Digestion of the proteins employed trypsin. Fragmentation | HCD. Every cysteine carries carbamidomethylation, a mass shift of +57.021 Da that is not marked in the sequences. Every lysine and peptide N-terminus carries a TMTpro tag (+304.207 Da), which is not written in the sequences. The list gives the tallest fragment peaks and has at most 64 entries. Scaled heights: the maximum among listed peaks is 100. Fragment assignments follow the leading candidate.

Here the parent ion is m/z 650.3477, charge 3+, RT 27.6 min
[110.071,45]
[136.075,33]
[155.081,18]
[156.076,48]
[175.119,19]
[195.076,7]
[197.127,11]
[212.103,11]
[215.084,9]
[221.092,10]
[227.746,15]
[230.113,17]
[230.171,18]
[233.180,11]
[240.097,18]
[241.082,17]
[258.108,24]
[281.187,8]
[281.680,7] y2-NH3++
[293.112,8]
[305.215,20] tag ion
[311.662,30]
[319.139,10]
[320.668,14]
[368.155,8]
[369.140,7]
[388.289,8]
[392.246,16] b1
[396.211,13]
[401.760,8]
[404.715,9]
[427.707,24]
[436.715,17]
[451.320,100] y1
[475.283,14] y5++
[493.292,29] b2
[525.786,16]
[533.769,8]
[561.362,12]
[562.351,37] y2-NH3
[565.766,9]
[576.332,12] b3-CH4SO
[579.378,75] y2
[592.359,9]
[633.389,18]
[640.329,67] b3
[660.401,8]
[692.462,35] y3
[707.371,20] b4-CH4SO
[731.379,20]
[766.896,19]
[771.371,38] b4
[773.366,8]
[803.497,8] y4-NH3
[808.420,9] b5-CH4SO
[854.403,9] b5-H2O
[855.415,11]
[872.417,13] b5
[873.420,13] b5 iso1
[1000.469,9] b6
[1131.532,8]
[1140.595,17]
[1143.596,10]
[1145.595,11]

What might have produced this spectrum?
STM(+15.99)MTQEQIQK
Confidence in the match: 0.99
Alternative assignments: nothing close

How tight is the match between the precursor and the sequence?
That is an error of -2.2 ppm, since the calculated m/z is 650.3491.